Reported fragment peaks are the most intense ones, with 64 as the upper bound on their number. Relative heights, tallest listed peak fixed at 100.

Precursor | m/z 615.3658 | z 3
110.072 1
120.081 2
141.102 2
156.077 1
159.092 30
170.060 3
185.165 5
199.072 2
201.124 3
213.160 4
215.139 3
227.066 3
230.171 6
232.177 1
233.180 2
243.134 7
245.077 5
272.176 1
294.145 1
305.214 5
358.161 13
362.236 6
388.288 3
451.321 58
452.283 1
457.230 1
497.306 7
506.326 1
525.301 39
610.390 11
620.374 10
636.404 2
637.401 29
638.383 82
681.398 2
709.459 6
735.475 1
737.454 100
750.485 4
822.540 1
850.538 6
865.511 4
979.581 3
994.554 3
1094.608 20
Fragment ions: 451.321 -> y1 | 637.401 -> y2 | 750.485 -> y3 | 865.511 -> y4 | 994.554 -> y5 | 362.236 -> b1 | 525.301 -> b2 | 638.383 -> b3 | 737.454 -> b4 | 850.538 -> b5 | 979.581 -> b6 | 1094.608 -> b7 | 620.374 -> b3-H2O | 497.306 -> a2 | 610.390 -> a3 | 709.459 -> a4 | 822.540 -> a5 | 185.165 -> int(IV-CO) | 213.160 -> int(IV) | 215.139 -> int(IE-CO) | 227.066 -> int(ED-H2O) | 243.134 -> int(IE) | 245.077 -> int(ED) | 358.161 -> int(IED) | 457.230 -> int(VIED) | 159.092 -> imm W | 305.214 -> cleaved tag
Peptide candidates: {"(+304.21)-GYIVIEDLWK(+304.21)": 0.99}
Precursor mass error: +0.8 ppm | Cleavages seen: 9 of 9 | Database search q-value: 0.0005 | Source protein: MICOS complex subunit MIC26 (APOO, Q9BUR5) | Position in protein: 173-182 | Species: Homo sapiens | Neutral mass: 1843.076 Da

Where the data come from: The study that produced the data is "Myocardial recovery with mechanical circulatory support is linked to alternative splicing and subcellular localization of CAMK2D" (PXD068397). This one is from Homo sapiens. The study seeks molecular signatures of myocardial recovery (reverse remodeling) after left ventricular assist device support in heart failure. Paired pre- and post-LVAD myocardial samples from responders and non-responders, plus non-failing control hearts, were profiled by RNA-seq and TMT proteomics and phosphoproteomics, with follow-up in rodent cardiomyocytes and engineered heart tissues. Protease for the digest: trypsin. Mass spectrometer used: Q Exactive HF-X. Fragment peaks have been charge-reduced to 1+ wherever their charge could be determined.